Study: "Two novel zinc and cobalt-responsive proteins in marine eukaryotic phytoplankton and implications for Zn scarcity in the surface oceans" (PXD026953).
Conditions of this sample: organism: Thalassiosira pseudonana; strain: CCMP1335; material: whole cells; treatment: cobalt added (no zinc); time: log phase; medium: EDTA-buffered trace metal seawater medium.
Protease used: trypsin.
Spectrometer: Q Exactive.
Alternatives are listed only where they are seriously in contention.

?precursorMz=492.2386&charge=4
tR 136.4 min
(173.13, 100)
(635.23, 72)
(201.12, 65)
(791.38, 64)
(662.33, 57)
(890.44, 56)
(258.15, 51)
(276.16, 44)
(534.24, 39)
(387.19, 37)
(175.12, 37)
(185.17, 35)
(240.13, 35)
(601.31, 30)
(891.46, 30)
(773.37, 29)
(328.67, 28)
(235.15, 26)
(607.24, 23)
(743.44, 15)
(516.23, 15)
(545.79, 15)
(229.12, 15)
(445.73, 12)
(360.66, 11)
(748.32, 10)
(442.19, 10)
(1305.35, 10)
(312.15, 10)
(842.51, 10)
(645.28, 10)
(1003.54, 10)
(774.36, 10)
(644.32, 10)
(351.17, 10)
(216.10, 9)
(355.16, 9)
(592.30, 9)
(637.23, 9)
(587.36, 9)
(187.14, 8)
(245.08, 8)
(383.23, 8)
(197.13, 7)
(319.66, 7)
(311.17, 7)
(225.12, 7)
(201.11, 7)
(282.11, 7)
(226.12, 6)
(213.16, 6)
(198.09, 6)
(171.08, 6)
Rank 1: M(ox)DKDELQSLVEKEEEK 99%
Modifications: oxidation on M1; Elemental formula: C81H136N20O34S; Precursor error: +0.2 ppm; Cleavages seen: 9 of 15; From protein: Thioredoxin domain-containing protein (THAPSDRAFT_37338, B8CCS4); Measured neutral mass: 1964.925 Da
Fragment assignments:
- int. SL-28, 173.13
- b5, 635.23
- int. SL, 201.12
- y6, 791.38
- y5, 662.33
- y7, 890.44
- y2-18, 258.15
- y2, 276.16
- y4, 534.24
- y3-18, 387.19
- int. LV-28, 185.17
- y10-17^2, 601.31
- y6-18, 773.37
- a5, 607.24
- y4-18, 516.23
- y9^2, 545.79
- int. VE, 229.12
- y7^2, 445.73
- b6, 748.32
- b4-64, 442.19
- y8, 1003.54
- y6-17, 774.36
- y5-18, 644.32
- int. QS, 216.10
- int. DE, 245.08
- int. LV, 213.16
- int. QS-18, 198.09